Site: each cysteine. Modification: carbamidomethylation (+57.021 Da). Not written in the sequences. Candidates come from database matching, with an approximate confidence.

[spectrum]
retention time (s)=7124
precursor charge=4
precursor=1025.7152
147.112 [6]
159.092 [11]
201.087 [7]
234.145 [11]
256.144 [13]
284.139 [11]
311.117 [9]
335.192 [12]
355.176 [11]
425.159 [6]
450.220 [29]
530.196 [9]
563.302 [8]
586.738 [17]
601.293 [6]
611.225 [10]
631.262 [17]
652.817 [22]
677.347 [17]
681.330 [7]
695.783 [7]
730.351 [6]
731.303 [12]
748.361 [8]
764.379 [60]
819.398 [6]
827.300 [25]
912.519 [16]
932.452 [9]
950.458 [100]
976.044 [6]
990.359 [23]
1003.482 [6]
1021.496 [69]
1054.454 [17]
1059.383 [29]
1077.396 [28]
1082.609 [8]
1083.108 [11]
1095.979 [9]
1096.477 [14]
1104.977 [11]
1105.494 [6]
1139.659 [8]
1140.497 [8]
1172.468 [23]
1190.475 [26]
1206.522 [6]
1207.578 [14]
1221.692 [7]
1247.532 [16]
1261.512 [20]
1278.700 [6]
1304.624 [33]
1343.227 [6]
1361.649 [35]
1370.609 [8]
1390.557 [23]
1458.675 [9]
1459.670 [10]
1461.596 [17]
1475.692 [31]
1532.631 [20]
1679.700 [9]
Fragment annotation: none made
Match: no peptide assigned
Measured neutral mass: 4098.832 Da

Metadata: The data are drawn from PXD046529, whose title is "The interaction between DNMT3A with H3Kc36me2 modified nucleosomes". Organism: Homo sapiens. Recorded for this sample: material: recombinant DNMT3A1 (1-427) in complex with H3Kc36me2 nucleosomes; treatment: EDC/sulfo-NHS cross-linking; extract: gel bands above DNMT3A1 1-427, tryptic digest. The protein sample was treated with trypsin for digestion. Mass spectrometer: Orbitrap Fusion Lumos.